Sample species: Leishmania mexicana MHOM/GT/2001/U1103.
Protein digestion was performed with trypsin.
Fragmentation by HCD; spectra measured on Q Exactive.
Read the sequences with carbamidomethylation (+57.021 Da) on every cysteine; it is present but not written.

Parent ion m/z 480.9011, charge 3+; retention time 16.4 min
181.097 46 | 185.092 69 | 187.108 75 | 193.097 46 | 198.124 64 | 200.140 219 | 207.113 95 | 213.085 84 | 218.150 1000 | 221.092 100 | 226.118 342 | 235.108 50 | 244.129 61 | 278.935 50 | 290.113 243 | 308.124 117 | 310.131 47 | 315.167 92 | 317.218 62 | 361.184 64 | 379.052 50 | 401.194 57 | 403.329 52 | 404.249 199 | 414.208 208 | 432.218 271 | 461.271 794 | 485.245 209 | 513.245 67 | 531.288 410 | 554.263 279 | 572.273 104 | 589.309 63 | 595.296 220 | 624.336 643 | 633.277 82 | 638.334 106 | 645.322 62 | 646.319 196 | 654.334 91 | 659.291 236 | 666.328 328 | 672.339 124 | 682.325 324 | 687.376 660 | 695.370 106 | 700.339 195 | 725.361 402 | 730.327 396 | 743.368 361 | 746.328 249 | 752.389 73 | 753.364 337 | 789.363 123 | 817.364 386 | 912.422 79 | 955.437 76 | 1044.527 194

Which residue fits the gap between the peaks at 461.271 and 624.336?
The observed gap, 163.065, agrees with the residue mass of tyrosine (Y), 163.063.

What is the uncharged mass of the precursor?
Computed: 1439.681 Da. Method: (m/z − 1.00728) × 3.

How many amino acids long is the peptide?
Residue count: 15.

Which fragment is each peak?
185.092 [b2+], 200.140 [y2-H2O+], 218.150 [y2+], 226.118 [internal-GSV-H2O], 244.129 [internal-GSV], 290.113 [internal-YGS-H2O], 308.124 [internal-YGS], 315.167 [internal-GSVA], 317.218 [y3+], 401.194 [internal-PM[Oxidation]R], 404.249 [y4+], 461.271 [y5+], 624.336 [y6+], 682.325 [b8-CH4SO+], 695.370 [y7+], 746.328 [b8+], 752.389 [y8+], 753.364 [b9-CH4SO+], 789.363 [a9+], 817.364 [b9+]

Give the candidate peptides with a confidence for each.
#1 SPM[Oxidation]RGGSGAYGSVAK: almost certain
Probably co-isolated: RQEASQPDVAADR [z=3] - 361.184 [y3+], 414.208 [b3+], 432.218 [y4+], 485.245 [b4+], 531.288 [y5+], 646.319 [y6+], 700.339 [b6+], 743.368 [y7+], 912.422 [b8+]